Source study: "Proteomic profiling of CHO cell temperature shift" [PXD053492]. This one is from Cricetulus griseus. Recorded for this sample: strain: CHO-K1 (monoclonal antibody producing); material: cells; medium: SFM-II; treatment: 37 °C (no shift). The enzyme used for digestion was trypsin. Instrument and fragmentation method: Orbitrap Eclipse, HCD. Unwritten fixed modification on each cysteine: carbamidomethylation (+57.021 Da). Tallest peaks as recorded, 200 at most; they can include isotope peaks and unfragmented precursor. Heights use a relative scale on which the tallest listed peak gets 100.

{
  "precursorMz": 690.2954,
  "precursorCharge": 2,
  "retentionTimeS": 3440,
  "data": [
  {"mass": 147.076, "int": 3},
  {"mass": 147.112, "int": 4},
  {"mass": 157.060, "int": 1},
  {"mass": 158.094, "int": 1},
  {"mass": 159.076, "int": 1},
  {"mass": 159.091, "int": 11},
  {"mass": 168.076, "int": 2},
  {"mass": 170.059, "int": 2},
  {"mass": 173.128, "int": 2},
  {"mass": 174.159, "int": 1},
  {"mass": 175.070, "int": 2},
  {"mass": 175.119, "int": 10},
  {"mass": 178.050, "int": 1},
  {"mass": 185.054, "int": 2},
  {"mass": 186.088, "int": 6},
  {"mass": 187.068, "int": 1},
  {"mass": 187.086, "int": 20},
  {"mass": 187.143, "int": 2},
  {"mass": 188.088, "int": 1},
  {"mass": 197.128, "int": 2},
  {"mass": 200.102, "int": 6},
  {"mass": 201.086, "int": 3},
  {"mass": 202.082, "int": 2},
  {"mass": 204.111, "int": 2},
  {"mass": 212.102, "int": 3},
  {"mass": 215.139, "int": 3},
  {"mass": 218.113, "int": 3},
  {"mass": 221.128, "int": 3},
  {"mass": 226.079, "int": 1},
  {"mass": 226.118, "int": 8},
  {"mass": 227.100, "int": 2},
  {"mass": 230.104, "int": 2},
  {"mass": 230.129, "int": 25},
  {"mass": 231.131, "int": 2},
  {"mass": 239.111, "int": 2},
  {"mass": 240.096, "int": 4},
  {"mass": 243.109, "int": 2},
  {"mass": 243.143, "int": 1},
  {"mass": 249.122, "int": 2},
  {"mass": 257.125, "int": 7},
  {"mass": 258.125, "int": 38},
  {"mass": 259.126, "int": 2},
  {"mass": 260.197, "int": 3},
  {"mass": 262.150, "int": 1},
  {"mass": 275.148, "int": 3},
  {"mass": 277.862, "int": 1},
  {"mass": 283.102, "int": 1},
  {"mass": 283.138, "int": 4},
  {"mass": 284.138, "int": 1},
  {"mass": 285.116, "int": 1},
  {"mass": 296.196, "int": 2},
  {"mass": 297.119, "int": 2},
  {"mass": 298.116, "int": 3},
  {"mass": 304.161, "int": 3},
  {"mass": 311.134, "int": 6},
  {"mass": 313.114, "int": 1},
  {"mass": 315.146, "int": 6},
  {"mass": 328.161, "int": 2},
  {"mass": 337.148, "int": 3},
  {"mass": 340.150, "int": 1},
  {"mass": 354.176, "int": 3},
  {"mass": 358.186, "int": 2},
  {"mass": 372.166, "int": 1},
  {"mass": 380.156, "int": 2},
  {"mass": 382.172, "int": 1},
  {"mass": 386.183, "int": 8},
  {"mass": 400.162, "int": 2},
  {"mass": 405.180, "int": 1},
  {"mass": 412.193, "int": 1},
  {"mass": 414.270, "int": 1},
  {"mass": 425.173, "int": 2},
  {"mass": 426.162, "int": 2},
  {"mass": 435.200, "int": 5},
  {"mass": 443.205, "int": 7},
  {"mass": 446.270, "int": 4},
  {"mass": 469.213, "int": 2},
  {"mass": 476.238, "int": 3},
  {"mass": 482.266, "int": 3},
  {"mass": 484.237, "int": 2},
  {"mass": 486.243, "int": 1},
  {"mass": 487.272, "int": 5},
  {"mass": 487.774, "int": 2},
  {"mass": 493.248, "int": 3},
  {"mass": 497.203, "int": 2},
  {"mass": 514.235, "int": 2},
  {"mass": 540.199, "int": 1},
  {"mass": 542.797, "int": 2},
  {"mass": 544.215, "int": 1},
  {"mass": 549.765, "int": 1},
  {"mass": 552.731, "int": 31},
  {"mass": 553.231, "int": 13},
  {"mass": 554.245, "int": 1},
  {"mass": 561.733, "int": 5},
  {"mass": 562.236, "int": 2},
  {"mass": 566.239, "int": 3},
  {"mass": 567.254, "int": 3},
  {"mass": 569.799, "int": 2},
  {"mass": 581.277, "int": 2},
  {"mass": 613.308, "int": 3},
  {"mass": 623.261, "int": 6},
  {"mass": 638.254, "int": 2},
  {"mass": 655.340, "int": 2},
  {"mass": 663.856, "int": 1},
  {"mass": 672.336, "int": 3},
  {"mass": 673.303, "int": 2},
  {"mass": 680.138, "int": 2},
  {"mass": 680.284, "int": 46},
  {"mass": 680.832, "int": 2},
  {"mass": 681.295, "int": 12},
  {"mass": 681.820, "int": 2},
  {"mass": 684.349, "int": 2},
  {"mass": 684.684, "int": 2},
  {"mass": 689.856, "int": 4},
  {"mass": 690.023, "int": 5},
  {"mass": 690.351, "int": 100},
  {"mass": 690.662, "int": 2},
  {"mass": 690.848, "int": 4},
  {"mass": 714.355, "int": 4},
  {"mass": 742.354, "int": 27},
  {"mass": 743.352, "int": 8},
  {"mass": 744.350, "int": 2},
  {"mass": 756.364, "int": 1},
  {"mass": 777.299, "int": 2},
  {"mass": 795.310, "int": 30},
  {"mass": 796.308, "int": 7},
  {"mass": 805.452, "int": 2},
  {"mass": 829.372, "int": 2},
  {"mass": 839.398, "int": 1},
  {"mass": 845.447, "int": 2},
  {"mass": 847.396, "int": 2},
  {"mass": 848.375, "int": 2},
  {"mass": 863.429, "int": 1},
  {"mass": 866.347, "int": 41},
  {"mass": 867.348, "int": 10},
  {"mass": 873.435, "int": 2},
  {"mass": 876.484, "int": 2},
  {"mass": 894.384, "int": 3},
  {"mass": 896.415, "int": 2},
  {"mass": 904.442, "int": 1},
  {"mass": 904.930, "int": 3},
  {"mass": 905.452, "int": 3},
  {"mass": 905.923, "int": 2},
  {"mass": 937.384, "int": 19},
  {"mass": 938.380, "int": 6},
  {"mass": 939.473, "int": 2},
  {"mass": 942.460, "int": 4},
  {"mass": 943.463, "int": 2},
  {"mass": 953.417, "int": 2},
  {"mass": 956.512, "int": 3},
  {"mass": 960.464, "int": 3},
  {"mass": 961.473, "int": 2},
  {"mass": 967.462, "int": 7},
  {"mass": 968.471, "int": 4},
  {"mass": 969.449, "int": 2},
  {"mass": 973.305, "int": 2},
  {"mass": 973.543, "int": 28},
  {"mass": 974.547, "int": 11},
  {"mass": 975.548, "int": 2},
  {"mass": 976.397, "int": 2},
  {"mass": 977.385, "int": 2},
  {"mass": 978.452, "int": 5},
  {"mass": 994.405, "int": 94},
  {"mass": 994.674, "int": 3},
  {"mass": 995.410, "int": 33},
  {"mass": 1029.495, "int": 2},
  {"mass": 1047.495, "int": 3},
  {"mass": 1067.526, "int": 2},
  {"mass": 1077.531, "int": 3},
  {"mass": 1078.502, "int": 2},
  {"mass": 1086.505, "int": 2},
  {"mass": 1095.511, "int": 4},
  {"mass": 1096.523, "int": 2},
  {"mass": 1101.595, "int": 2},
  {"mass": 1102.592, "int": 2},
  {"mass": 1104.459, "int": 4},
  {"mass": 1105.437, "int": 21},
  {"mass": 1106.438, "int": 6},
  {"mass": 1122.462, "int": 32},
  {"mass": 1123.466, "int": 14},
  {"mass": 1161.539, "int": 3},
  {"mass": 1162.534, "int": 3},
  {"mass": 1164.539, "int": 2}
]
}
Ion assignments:
mz,ion
175.119,y1 +R
304.161,y2 +E
435.200,y3 +M
566.239,y4 +M
623.261,y5 +G
680.284,y6 +G
795.310,y7 +D
866.347,y8 +A
937.384,y9 +A
994.405,y10 +G
1122.462,y11 +Q
561.733,y11^2
258.125,b2 +AW
386.183,b3 +Q
443.205,b4 +G
514.235,b5 +A
158.094,y1-NH3
777.299,y7-H2O
976.397,y10-H2O
977.385,y10-NH3
1104.459,y11-H2O
1105.437,y11-NH3
552.731,y11-H2O^2
230.129,a2
358.186,a3
486.243,a5
186.088,int. QG
200.102,int. GAA
257.125,int. QGA
315.146,int. WQ
328.161,int. QGAA
372.166,int. WQG
159.091,immonium W
231.131,a2 iso1
259.126,b2 iso1
553.231,y11-H2O^2 iso1
562.236,y11^2 iso1
796.308,y7 iso1
867.348,y8 iso1
938.380,y9 iso1
995.410,y10 iso1
1106.438,y11-NH3 iso1
1123.466,y11 iso1
Match: AWQGAADGGMMER (0.99)
Modifications: none
Elemental formula: C56H86N18O19S2
Calculated monoisotopic mass: 1378.5758 Da
Share of listed intensity explained: 53%
Bonds covered: 11 of 12
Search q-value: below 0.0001
Protein match: Scaffold attachment factor B1 isoform X2 (Safb, A0A9J7FZ43)
Position in protein: 855-867
Species: Cricetulus griseus
Measured neutral mass: 1378.576 Da